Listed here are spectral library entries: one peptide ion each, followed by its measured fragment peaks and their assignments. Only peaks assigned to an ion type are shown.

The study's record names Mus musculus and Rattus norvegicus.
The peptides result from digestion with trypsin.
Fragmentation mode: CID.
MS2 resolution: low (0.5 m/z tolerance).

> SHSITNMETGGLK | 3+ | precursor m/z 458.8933
BEGIN PEAKS
[225.07:76] b2
[359.34:141] y7-H2O 2+
[368.35:539] y7 2+
[374.23:226] y4
[386.25:425] b7 2+
[416.37:124] y8-H2O 2+
[425.30:359] b4 or y8 2+
[475.28:1000] y5
[476.26:173] y5 isotope
[501.33:80] b9 2+
[526.14:280] b5
[586.36:236] y6-H2O
[604.32:962] y6
[605.39:218] y6 isotope
[640.31:481] b6
[641.33:122] b6 isotope
[717.36:77] y7-H2O
[735.34:243] y7
[771.38:100] b7
END PEAKS
Probability correct: 99%

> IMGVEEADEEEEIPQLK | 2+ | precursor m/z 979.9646
BEGIN PEAKS
[371.23:22] y3-NH3
[373.30:21] a4
[485.24:1000] y4
[486.23:172] y4 isotope
[530.27:24] b5
[598.31:115] y5
[599.33:50] y5 isotope
[659.26:22] b6
[727.40:88] y6
[730.35:26] b7
[845.39:33] b8
[856.43:114] y7
[857.52:47] y7 isotope
[985.53:34] y8
[1096.58:35] y9-H2O
[1103.45:79] b10
[1114.58:110] y9
[1115.50:49] y9 isotope
[1212.51:32] y10-NH3
[1229.61:220] y10
[1230.56:165] y10 isotope
[1232.51:50] b11
[1300.57:177] y11
[1301.64:101] y11 isotope
[1343.59:52] b12-H2O
[1344.61:35] b12-H2O isotope
[1361.53:202] b12
[1362.53:70] b12 isotope
[1429.61:130] y12
[1430.76:92] y12 isotope
[1456.69:91] b13-H2O
[1457.67:73] b13-H2O isotope
[1474.62:527] b13
[1475.62:331] b13 isotope
[1558.74:140] y13
[1559.70:112] y13 isotope
[1714.82:45] y15
END PEAKS
Probability correct: 99%

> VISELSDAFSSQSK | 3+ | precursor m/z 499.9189
BEGIN PEAKS
[185.12:191] a2
[213.09:178] b2
[342.32:356] y6 2+
[408.15:291] b8 2+
[411.24:92] b4-H2O
[429.27:76] b4
[435.38:152] y8 2+
[449.30:450] y4
[450.21:162] y4 isotope
[518.22:94] y5-H2O
[536.24:1000] y5
[537.32:195] y5 isotope
[542.40:181] b5
[559.76:80] b11-H2O 2+
[600.11:126] y11 2+
[633.00:121] b12 2+
[634.46:911] y12-H2O 2+
[643.46:890] y12 2+
[665.19:79] y6-H2O
[676.61:90] b13 2+
[683.31:532] y6
[684.35:156] y6 isotope
[744.38:269] b7
[745.43:138] b7 isotope
[815.42:668] b8
[816.46:210] b8 isotope
[962.56:92] b9
END PEAKS
Probability correct: 99%

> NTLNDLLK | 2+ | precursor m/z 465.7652
BEGIN PEAKS
[147.10:53] y1
[188.04:79] a2
[216.07:210] b2
[260.22:64] y2
[301.22:15] a3
[311.27:56] b3-H2O
[329.18:85] b3
[373.29:150] y3
[408.79:122] y7 2+
[488.36:73] y4
[540.31:91] b5-H2O
[558.40:23] b5
[602.36:742] y5
[603.35:42] y5 isotope
[715.49:1000] y6
[716.51:36] y6 isotope
[766.43:78] b7-H2O
[816.54:33] y7
END PEAKS
Probability correct: 99%